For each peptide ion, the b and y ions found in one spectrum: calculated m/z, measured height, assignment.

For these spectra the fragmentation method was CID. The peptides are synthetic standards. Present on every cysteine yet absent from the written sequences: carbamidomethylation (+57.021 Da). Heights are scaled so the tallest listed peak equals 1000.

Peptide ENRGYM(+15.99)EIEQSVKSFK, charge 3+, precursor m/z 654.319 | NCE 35
[
633.77, 1000 <b10^2>;
952.51, 160 <y8>;
823.47, 130 <y7>;
695.41, 110 <y6>;
896.36, 110 <b7>;
533.30, 80 <y9^2>;
381.21, 60 <y3>;
907.92, 50 <b15^2>;
1009.44, 50 <b8>;
509.31, 40 <y4>;
608.38, 40 <y5>;
767.31, 40 <b6>;
916.45, 40 <y15^2>;
1138.48, 40 <b9>;
412.24, 30 <y7^2>;
448.68, 30 <b7^2>;
476.76, 30 <y8^2>;
569.75, 30 <b9^2>;
597.82, 30 <y10^2>;
620.28, 30 <b5>;
677.29, 30 <b11^2>;
834.39, 30 <b14^2>;
505.22, 20 <b8^2>;
781.38, 20 <y13^2>;
1065.59, 20 <y9>;
294.18, 10 <y2>;
400.19, 10 <b3>;
671.34, 10 <y11^2>;
1452.64, 10 <b12>
]

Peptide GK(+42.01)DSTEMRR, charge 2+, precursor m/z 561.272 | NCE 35
[
390.20, 1000 <y6^2>;
462.26, 130 <y3>;
947.43, 100 <b8>;
447.71, 90 <y7^2>;
175.12, 50 <y1>;
228.13, 50 <b2>;
343.16, 50 <b3>;
531.24, 40 <b5>;
346.68, 20 <y5^2>;
430.19, 20 <b4>;
532.76, 20 <y8^2>;
660.28, 20 <b6>;
779.38, 20 <y6>;
474.22, 10 <b8^2>;
894.41, 10 <y7>
]

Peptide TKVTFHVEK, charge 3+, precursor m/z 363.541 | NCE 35
[
357.70, 1000 <b6^2>;
430.27, 200 <b4>;
230.15, 30 <b2>;
380.70, 30 <y6^2>;
256.64, 20 <y4^2>;
330.18, 20 <y5^2>;
375.22, 20 <y3>;
471.76, 20 <b8^2>;
494.28, 20 <y8^2>;
659.35, 20 <y5>;
147.11, 10 <y1>;
512.28, 10 <y4>
]

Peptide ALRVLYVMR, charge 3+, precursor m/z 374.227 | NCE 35
[
405.23, 1000 <y3>;
358.73, 816 <b6^2>;
568.29, 776 <y4>;
306.16, 645 <y2>;
277.19, 526 <b5^2>;
468.78, 460 <y7^2>;
284.65, 434 <y4^2>;
553.38, 421 <b5>;
408.26, 290 <b7^2>;
203.12, 224 <y3^2>;
716.45, 211 <b6>;
341.23, 132 <b3>;
185.13, 105 <b2>;
440.30, 105 <b4>;
525.32, 79 <y8^2>;
175.12, 53 <y1>;
153.58, 26 <y2^2>;
171.12, 26 <b3^2>;
473.78, 26 <b8^2>
]

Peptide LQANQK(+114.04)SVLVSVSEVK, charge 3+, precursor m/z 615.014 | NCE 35
[
548.81, 1000 <b9^2>;
648.36, 270 <y6>;
747.42, 240 <y7>;
860.51, 180 <y8>;
598.34, 120 <b10^2>;
801.45, 120 <y14^2>;
561.32, 90 <y5>;
492.27, 80 <b8^2>;
462.26, 70 <y4>;
555.29, 60 <b5>;
641.86, 50 <b11^2>;
734.91, 40 <b13^2>;
242.15, 30 <b2>;
313.19, 30 <b3>;
375.22, 30 <y3>;
797.43, 30 <b6>;
983.53, 30 <b8>;
427.23, 20 <b4>;
430.76, 20 <y8^2>;
765.93, 20 <y13^2>;
799.43, 20 <b14^2>;
848.97, 20 <b15^2>;
884.46, 20 <b7>;
959.58, 20 <y9>;
1046.61, 20 <y10>;
246.18, 10 <y2>;
399.22, 10 <b6^2>;
442.73, 10 <b7^2>;
523.81, 10 <y10^2>;
644.88, 10 <y11^2>;
708.91, 10 <y12^2>;
865.48, 10 <y15^2>
]

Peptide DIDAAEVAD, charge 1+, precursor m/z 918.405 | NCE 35
[
785.37, 1000 <b8>;
714.33, 950 <b7>;
615.26, 210 <b6>;
486.22, 70 <b5>;
415.18, 20 <b4>;
433.19, 20 <y4>;
504.23, 20 <y5>;
690.29, 20 <y7>;
803.38, 20 <y8>;
575.27, 10 <y6>
]

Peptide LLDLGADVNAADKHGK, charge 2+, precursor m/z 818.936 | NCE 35
[
648.84, 1000 <b13^2>;
939.50, 597 <y9>;
1182.59, 597 <y12>;
469.29, 419 <y4>;
1054.53, 419 <y10>;
840.43, 403 <y8>;
1168.58, 403 <b12>;
762.39, 371 <y15^2>;
698.37, 355 <b7>;
745.88, 339 <b15^2>;
797.44, 323 <b8>;
705.85, 306 <y14^2>;
726.39, 306 <y7>;
342.20, 274 <b3>;
591.80, 226 <y12^2>;
341.19, 210 <y3>;
1125.56, 210 <y11>;
470.25, 177 <y9^2>;
655.35, 177 <y6>;
584.32, 161 <y5>;
982.52, 113 <b10>;
1296.68, 113 <b13>;
583.34, 97 <b6>;
717.37, 81 <b14^2>;
911.48, 81 <b9>;
1295.67, 81 <y13>;
1410.70, 81 <y14>;
455.29, 65 <b4>;
512.31, 65 <b5>;
1053.56, 65 <b11>;
527.77, 32 <y10^2>;
563.29, 32 <y11^2>;
1490.76, 32 <b15>
]